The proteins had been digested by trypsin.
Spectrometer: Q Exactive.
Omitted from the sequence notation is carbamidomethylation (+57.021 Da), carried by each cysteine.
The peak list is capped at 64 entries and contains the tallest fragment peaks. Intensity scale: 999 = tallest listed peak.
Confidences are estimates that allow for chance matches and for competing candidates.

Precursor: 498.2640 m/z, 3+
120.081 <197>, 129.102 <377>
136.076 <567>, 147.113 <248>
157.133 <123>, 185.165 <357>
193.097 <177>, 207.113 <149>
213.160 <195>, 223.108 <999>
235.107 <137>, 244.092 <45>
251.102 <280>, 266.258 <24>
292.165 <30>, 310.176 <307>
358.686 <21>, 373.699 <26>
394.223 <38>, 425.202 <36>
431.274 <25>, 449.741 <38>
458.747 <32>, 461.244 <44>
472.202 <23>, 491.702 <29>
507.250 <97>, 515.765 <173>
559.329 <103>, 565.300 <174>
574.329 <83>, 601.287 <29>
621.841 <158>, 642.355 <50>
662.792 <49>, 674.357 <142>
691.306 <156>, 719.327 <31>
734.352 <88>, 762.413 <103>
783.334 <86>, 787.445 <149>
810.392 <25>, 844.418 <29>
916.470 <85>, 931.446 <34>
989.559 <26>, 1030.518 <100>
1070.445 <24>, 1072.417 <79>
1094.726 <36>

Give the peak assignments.
431.274 y3+ +QKR, 559.329 y4+ +Q, 674.357 y5+ +D, 787.445 y6+ +L, 394.223 y6++, 458.747 y7++ +E, 1030.518 y8+ +N, 515.765 y8++, 565.300 y9++ +V, 621.841 y10++ +L, 251.102 b2+ +SY, 449.741 y7-H2O++, 507.250 y8-NH3++, 223.108 a2+, 185.165 LV-CO internal, 213.160 LV internal, 244.092 NE internal, 472.202 NELD internal, 136.076 imm. Y

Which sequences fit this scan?
SYLVNELDQQKR - 0.99

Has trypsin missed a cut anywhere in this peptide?
The peptide has 1, after K11.

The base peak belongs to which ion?
Peak m/z 223.108 -> a2+: the first 2 residues (SY), charge 1+, minus CO.

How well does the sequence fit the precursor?
The deviation from the calculated m/z of 498.2633 is +1.3 ppm.

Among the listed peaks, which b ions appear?
b2.